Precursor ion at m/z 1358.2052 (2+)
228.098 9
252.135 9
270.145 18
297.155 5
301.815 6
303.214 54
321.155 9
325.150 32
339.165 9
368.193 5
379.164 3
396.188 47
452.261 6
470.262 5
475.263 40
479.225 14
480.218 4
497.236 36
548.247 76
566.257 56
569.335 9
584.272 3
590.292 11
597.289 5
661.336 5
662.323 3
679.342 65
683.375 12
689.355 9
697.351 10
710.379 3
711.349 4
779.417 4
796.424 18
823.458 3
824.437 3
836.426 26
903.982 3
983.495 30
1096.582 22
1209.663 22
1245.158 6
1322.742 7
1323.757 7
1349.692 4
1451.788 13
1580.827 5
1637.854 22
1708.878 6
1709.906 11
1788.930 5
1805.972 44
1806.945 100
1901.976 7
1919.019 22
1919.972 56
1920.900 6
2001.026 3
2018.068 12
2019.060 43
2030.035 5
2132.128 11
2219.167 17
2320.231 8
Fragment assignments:
303.21,y2 +KR
475.26,y4 +GD
590.29,y5 +D
689.36,y6 +V
836.43,y7 +F
983.50,y8 +F
1096.58,y9 +L
1209.66,y10 +L
1322.74,y11 +I
1451.79,y12 +E
1580.83,y13 +E
1637.85,y14 +G
1708.88,y15 +A
1919.97,y17 +NP
2019.06,y18 +V
2132.13,y19 +I
2219.17,y20 +S
2320.23,y21 +T
228.10,b2 +[Acetyl]-AN
325.15,b3 +P
396.19,b4 +A
497.24,b5 +T
584.27,b6 +S
697.35,b7 +I
796.42,b8 +V
1788.93,y16-NH3
1901.98,y17-H2O
2001.03,y18-H2O
379.16,b4-NH3
479.23,b5-H2O
566.26,b6-H2O
679.34,b7-H2O
297.16,a3
368.19,a4
1349.69,p-NH3^2
252.14,int. PAT-H2O
270.15,int. PAT
470.26,int. PATSI
597.29,int. PAGEEI
ID: [Acetyl]-ANPATSIVNPAGEEILLFFVDGDKR [0.99]
Elemental formula: C122H191N31O39
Theoretical neutral mass: 2714.3915 Da
Error: +1.6 ppm
Explained intensity: 67%
Bonds covered: 20 of 24
From protein: Fucose-specific lectin (SMACR_08704, A0A8S8ZP26)
Location: 2-26
Species: Sordaria macrospora
Measured neutral mass: 2714.396 Da
Stretches of unproven order: A1-N2, N9-P10, G22-D23, K24-R25

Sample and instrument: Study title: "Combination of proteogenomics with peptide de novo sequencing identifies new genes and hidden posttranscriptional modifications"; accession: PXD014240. The specimen is from Sordaria macrospora. Sample details: strain: R19027 (wild type); genotype: wild type; genome: PRJNA391581; material: mycelium; time: 7 days; medium: BMM liquid medium; method: trypsin digestion, pH 8. Digested with trypsin.